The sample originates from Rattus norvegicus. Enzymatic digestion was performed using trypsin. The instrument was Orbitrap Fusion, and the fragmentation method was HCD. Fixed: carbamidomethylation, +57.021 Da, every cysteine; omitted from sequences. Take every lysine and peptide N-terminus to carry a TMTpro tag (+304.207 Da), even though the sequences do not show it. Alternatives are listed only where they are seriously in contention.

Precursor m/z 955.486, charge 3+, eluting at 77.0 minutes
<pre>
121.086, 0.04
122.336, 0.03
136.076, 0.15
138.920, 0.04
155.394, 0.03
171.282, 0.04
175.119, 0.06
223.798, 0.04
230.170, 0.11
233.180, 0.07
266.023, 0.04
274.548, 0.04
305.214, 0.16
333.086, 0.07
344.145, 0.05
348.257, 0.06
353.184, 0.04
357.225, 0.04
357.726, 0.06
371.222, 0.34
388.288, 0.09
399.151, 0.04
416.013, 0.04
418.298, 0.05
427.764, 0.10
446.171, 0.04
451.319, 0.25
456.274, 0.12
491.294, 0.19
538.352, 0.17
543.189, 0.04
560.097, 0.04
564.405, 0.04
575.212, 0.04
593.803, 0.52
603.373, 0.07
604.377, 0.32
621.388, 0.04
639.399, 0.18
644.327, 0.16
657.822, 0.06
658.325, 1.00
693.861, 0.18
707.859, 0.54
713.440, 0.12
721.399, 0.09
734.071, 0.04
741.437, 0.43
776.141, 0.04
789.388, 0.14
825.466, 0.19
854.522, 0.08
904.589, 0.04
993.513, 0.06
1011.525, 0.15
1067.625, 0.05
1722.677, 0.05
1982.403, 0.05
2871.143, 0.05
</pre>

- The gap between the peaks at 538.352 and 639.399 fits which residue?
  The observed gap, 101.047, agrees with the residue mass of threonine (T), 101.048.

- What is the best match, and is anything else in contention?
  WLHIGCDEVYYLGEGETSK [0.99]

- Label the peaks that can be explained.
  {"451.32": "y1+", "538.35": "y2+", "639.40": "y3+", "825.47": "y5+", "1011.53": "y7+", "491.29": "b1+", "604.38": "b2+", "741.44": "b3+", "371.22": "b3++", "854.52": "b4+", "427.76": "b4++", "456.27": "b5++", "593.80": "b7++", "658.33": "b8++", "707.86": "b9++", "789.39": "b10++", "621.39": "y3-H2O+", "993.51": "y7-H2O+", "713.44": "a3+", "333.09": "GCD internal", "344.15": "DEV internal", "446.17": "IGCD internal", "136.08": "imm. Y", "305.21": "tag ion"}